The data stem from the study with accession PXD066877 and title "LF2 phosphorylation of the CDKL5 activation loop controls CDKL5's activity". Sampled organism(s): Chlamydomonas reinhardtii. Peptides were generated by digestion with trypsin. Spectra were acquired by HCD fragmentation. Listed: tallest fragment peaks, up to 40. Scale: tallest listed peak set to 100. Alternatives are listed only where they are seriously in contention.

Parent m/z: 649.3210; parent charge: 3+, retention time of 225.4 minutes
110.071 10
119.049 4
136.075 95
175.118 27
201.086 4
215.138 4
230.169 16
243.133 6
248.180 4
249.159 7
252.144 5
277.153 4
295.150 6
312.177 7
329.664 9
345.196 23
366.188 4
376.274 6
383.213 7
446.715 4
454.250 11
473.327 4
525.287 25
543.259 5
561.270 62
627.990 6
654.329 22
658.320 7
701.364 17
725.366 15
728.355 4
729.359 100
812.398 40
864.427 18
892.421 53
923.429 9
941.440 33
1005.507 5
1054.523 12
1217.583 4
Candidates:
#1 [TMT6plex]-N[Deamidated]TDPAYLESAEAAAHR, probability 99%
Mods: a TMT 6/10/11-plex tag on the N-terminus and deamidation on N1 | Backbone bonds with an ion: 14 of 15 | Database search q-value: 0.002 | Order taken from the database: T2-D3
Assignments: 110.071 [imm. H], 136.075 [imm. Y], 175.118 [y(1)], 201.086 [int AE], 215.138 [int LE-CO], 230.169 [tag ion], 243.133 [int LE], 249.159 [int YL-CO], 277.153 [int YL], 295.150 [y(2)-NH3], 312.177 [y(2)], 345.196 [b(1)], 366.188 [y(3)-NH3], 383.213 [y(3)], 454.250 [y(4)], 525.287 [y(5)], 543.259 [b(3)-H2O], 561.270 [b(3)], 654.329 [y(6)], 658.320 [b(4)], 701.364 [a(5)], 725.366 [y(7)], 729.359 [b(5)], 812.398 [y(8)], 864.427 [a(6)], 892.421 [b(6)], 923.429 [y(9)-H2O], 941.440 [y(9)], 1005.507 [b(7)], 1054.523 [y(10)], 1217.583 [y(11)]